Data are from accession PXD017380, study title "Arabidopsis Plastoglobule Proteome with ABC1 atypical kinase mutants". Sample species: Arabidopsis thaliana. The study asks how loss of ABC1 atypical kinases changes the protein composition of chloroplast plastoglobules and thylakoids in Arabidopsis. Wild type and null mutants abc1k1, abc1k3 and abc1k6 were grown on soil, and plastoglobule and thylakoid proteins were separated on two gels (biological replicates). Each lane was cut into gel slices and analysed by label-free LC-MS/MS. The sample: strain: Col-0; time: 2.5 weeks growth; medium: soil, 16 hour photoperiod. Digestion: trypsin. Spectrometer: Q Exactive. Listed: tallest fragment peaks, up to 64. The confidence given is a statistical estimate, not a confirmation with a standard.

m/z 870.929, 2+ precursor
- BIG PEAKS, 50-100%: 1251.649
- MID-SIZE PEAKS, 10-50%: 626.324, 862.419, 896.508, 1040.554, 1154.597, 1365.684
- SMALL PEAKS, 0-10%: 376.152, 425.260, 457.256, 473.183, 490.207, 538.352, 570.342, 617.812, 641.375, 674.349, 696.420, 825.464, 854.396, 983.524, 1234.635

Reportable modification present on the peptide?
No.

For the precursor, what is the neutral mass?
Using (m/z − 1.00728) × 2, the mass is 1739.843 Da.

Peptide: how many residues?
A total of 16 residues.

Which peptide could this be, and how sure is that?
#1 NFNNPNGSAEASLHIR	secure, 99%

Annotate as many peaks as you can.
- y(12)+, 1251.65
- y(10)+, 1040.55
- y(8)+, 896.51
- y(11)+, 1154.60
- y(13)+, 1365.68
- precursor-NH3++, 862.42
- y(12)++, 626.32
- y(7)+, 825.46
- y(12)-NH3+, 1234.64
- y(6)+, 696.42
- b(4)+, 490.21
- y(9)+, 983.52
- b(4)-NH3+, 473.18
- y(3)+, 425.26
- y(4)+, 538.35
- y(13)-H2O++, 674.35
- y(12)-NH3++, 617.81

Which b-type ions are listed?
b4.

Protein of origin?
Red chlorophyll catabolite reductase, chloroplastic (RCCR, Q8LDU4), residues 92 to 107 (other genes whose proteins hold it: 3).